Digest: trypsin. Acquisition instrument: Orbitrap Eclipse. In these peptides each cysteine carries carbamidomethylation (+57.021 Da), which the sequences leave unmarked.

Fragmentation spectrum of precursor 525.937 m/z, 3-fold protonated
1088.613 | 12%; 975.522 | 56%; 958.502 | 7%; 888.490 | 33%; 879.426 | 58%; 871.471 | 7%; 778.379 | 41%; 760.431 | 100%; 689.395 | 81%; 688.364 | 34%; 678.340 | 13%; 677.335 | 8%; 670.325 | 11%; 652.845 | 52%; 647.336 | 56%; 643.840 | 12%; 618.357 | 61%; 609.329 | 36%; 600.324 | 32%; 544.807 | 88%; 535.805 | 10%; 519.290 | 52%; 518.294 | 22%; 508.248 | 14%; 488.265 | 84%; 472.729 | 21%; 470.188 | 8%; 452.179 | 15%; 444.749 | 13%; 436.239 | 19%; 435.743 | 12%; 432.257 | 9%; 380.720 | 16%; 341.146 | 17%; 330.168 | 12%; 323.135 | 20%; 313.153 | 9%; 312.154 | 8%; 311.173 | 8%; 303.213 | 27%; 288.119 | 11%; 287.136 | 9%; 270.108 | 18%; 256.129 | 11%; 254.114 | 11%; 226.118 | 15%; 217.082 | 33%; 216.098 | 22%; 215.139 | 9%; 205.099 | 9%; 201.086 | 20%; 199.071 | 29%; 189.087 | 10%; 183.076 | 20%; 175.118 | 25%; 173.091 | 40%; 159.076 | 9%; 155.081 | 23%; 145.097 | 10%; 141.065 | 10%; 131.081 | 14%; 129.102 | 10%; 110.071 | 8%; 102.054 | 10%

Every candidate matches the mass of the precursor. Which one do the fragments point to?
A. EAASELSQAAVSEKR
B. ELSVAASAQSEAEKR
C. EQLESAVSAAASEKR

The answer is A, EAASELSQAAVSEKR.

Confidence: 0.99
Ions assigned:
760.43 y7
544.81 y10++
488.27 y9++
689.40 y6
618.36 y5
975.52 y9
652.85 y12++
519.29 y4
173.09 a2
609.33 y11++
688.36 y13++
888.49 y8
217.08 internal SE
600.32 y11-H2O++
199.07 internal SE-H2O
303.21 y2
175.12 y1
216.10 internal SQ
183.08 b2-H2O
201.09 b2
436.24 y8-NH3++
270.11 internal ASE-H2O
341.15 b4-H2O
380.72 y7++
131.08 internal AS-CO
444.75 y8++
1088.61 y10
330.17 internal SEL
435.74 y8-H2O++
643.84 y12-H2O++
254.11 b3-H2O
288.12 internal ASE
189.09 internal SE-CO
535.81 y10-H2O++
141.07 internal AS-H2O
102.05 a1
159.08 internal AS
287.14 internal SQA
432.26 y3
470.19 b5-H2O
312.15 internal SEL-H2O
958.50 y9-NH3
871.47 y8-NH3